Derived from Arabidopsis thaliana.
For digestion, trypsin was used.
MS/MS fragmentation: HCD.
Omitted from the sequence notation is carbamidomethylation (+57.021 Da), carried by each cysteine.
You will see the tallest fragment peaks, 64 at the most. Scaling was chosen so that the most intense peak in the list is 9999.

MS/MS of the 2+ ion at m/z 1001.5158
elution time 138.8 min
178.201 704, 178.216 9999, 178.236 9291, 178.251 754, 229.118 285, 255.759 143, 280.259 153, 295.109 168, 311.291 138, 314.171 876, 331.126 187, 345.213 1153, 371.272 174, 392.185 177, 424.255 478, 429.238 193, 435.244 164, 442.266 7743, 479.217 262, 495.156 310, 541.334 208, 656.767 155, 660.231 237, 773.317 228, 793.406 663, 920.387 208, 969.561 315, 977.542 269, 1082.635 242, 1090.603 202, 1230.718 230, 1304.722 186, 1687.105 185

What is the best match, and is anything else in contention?
IDYSM(+15.99)FFLESVLVPPTK
Probability correct: 0.99

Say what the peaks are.
229.12 (b2) | 345.21 (y3) | 392.19 (b3) | 424.26 (y4-H2O) | 442.27 (y4) | 479.22 (b4) | 541.33 (y5) | 773.32 (b6) | 920.39 (b7) | 969.56 (y9)

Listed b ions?
b2, b3, b4, b6 and b7.